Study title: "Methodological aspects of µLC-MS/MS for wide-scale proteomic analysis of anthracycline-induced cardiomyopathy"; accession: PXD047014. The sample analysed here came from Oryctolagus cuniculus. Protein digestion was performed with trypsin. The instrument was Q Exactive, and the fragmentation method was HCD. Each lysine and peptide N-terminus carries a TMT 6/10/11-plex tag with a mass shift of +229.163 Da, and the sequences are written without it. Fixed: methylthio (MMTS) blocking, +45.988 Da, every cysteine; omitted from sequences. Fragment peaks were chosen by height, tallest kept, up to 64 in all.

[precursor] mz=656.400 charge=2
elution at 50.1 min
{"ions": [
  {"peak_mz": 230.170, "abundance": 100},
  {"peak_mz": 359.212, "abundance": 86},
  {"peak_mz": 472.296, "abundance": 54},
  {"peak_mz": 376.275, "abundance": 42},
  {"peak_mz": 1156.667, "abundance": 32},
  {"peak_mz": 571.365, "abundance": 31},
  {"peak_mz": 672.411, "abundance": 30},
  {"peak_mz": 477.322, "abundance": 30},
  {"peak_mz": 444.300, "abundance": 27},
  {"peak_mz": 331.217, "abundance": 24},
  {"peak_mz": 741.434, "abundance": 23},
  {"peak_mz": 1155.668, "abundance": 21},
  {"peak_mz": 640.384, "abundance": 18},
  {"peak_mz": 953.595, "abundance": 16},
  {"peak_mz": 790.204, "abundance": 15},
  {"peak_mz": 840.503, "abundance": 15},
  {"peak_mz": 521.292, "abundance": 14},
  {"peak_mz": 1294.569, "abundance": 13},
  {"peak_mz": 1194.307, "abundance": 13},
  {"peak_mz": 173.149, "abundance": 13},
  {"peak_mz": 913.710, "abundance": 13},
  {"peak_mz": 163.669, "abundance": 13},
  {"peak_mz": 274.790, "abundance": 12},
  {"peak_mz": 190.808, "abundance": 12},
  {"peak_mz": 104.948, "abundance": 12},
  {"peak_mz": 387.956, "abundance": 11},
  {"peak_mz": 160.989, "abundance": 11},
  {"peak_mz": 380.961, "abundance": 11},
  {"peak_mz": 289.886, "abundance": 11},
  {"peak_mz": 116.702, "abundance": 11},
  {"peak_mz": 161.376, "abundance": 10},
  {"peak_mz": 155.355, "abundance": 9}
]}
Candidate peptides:
1) EIVTYTK [very strong, 99%]
Modifications: only the fixed ones
Calculated mass: 1310.7851 Da
Matched intensity: 64%
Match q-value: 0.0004
Species: Oryctolagus cuniculus
Measured neutral mass: 1310.785 Da
Order taken from the database: none
Labelled peaks: cleaved tag 230.170 | a(1) 331.217 | b(1) 359.212 | y(1) 376.275 | a(2) 444.300 | b(2) 472.296 | y(2) 477.322 | b(3) 571.365 | y(3) 640.384 | b(4) 672.411 | y(4) 741.434 | y(5) 840.503